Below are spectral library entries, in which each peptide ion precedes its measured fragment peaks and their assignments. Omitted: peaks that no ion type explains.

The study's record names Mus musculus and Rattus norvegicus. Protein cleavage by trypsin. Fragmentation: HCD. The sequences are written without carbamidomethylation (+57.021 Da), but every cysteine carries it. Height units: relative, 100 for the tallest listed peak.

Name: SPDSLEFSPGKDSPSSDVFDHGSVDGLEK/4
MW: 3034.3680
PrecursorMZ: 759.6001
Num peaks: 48
102.055 13 imm E
110.071 37 imm H
120.081 100 imm F
129.102 71 y1-H2O
130.086 22 y1-NH3
147.113 49 y1
157.097 69 a2
185.092 58 b2
258.143 16 y2-H2O
276.155 14 y2
282.109 14 b3-H2O
283.176 16 internal PGK
300.119 47 b3
369.139 18 b4-H2O
387.150 34 b4
446.259 30 y4
471.238 23 y9(2+)
482.224 12 b5-H2O
485.233 11 internal PGKDS
500.234 17 b5
561.286 26 y5
602.281 10 y11(2+)
651.815 21 y12(2+)
725.007 40 y21(3+)
730.349 11 y7-NH3
737.836 19 y28(4+)
738.092 40 y28(4+) isotope
738.342 24 y28(4+) 2nd isotope
754.017 32 y22(3+)
754.363 27 y22(3+) isotope
796.359 16 y15(2+)
803.040 17 y23(3+)
804.412 38 y8
844.886 26 y16(2+)
846.050 20 y24(3+)
846.382 36 y24(3+) isotope
883.745 12 y25(3+)
884.076 31 y25(3+) isotope
888.407 19 y17(2+)
912.756 24 y26(3+)
941.462 27 y9
945.923 18 y18(2+)
951.089 19 y27(3+)
951.438 35 y27(3+) isotope
1056.491 18 y10
1086.994 27 y21(2+)
1130.533 10 y22(2+)
1203.575 17 y11
Probability: 0.99

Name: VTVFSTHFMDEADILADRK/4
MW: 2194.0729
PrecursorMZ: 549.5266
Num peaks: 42
102.055 15 imm E
104.053 8 imm M
110.071 23 imm H
120.081 73 imm F
129.102 18 y1-H2O
130.086 9 y1-NH3
147.112 13 y1
157.133 14 internal LA-CO
173.128 100 a2
183.113 19 b2-H2O
185.128 14 internal LA
187.071 5 internal AD
201.123 48 b2
219.149 18 internal VF-CO
229.117 4 internal DI
239.113 4 internal TH
247.144 7 internal VF
282.182 7 b3-H2O
300.156 5 internal ADI
301.684 13 y5(2+)
303.213 19 y2
326.144 4 internal STH
358.226 6 y6(2+)
418.241 12 y3
473.214 10 internal FSTH
489.276 70 y4
602.361 71 y5
632.632 6 y16(3+)
632.968 8 y16(3+) isotope
712.355 4 y12(2+)
715.437 22 y6
780.867 7 y13(2+)
781.373 8 y13(2+) isotope
830.472 22 y7
874.912 13 y15(2+)
901.514 7 y8
948.456 16 y16(2+)
1030.551 7 y9
1145.569 7 y10
1276.603 6 y11
1277.601 7 y11 isotope
1423.687 4 y12
Probability: 0.99

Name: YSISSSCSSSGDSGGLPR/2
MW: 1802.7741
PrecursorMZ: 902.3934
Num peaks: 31
133.043 8 imm C(cam)
136.075 53 imm Y
173.128 24 internal SI-CO
175.119 25 y1
201.123 39 internal SI
223.107 33 a2
233.091 24 b2-H2O
248.070 12 internal SC
251.102 69 b2
255.144 11 y2-NH3
270.145 21 internal SIS-H2O
272.171 85 y2
288.156 18 internal SIS
346.174 52 b3-H2O
364.186 8 b3
385.254 7 y3
433.207 18 b4-H2O
442.276 7 y4
451.217 19 b4
499.296 19 y5
520.238 9 b5-H2O
586.329 87 y6
590.256 11 y12(2+)
758.374 37 y8
845.407 59 y9
932.441 74 y10
1019.473 100 y11
1179.504 71 y12
1266.537 72 y13
1353.567 62 y14
1440.606 74 y15
Probability: 0.99

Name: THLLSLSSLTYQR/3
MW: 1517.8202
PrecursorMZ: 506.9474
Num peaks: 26
101.071 16 imm Q
110.071 21 imm H
136.075 25 imm Y
158.092 5 y1-NH3
175.119 46 y1
239.114 25 b2
286.152 6 y2-NH3
303.177 12 y2
352.197 29 b3
375.195 5 y6-H2O(2+)
465.284 17 b4
466.239 43 y3
518.779 7 y9-H2O(2+)
534.301 29 b5-H2O
552.315 20 b5
567.287 100 y4
632.353 5 y11-NH3(2+)
647.383 15 b6-H2O
680.369 21 y5
734.409 12 b7-H2O
749.392 7 y6-H2O
767.398 15 y6
821.457 7 b8-H2O
837.417 4 y7-NH3
839.456 5 b8
854.431 7 y7
Probability: 0.99

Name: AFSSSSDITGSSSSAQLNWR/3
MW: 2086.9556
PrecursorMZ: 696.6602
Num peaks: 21
101.071 30 imm Q
120.081 100 imm F
159.090 13 imm W
175.119 71 y1
191.117 76 a2
219.112 30 b2
306.142 12 b3
361.196 19 y2
387.185 20 internal DITG
475.240 26 y3
588.331 52 y4
699.350 14 y5-NH3
716.375 50 y5
787.420 42 y6
788.434 14 y6 isotope
857.412 18 y7-NH3
874.444 45 y7
961.478 32 y8
1048.501 14 y9
1192.561 23 y11
1293.599 25 y12
Probability: 0.99